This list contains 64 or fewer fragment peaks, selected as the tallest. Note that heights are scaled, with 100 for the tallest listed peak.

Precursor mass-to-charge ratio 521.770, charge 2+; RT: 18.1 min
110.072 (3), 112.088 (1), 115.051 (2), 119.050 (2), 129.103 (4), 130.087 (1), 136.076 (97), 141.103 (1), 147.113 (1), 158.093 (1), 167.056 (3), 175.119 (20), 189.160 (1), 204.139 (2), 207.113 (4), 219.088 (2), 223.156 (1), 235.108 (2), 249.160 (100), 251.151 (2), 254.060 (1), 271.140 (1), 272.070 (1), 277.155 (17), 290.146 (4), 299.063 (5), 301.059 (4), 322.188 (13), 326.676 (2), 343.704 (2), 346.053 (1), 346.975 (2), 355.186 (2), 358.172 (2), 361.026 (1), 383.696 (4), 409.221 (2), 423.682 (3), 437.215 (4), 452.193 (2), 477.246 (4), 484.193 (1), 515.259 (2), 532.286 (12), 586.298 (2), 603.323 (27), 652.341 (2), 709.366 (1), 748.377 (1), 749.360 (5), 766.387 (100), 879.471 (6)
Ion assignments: y1 +R = 175.119, y2 +D = 290.146, y3 +K[GG] = 532.286, y4 +A = 603.323, y5 +Y = 766.387, y5^2 = 383.696, y6 +I = 879.471, b2 +YI = 277.155, y1-NH3 = 158.093, y3-NH3 = 515.259, y4-NH3 = 586.298, y5-H2O = 748.377, y5-NH3 = 749.360, a2 = 249.160, internal YA-CO = 207.113, internal YA = 235.108, internal K[GG]D = 358.172, internal YAK[GG] = 477.246, Imm-R-NH3 = 112.088, Imm-Y = 136.076
Assignment: YIYAK[GG]DR
Estimated probability: 99%
Next best: nothing close
Mods: a diglycine remnant of ubiquitin on K5; Monoisotopic mass: 1041.5243 Da; Share of listed intensity explained: 84%; Neutral mass: 1041.525 Da

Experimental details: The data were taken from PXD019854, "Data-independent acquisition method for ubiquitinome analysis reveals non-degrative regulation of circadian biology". Organism(s): Homo sapiens. Conditions of this sample: strain: U2OS; material: cells; treatment: MG132 (proteasome inhibitor); dose: 10 µM; time: 4 h; medium: DMEM with 10% fetal bovine serum; extract: diGly (K-ε-GG) antibody enrichment; fraction: pool P2. Digestion of the proteins employed trypsin. The measurements used Q Exactive as the mass spectrometer and HCD for fragmentation.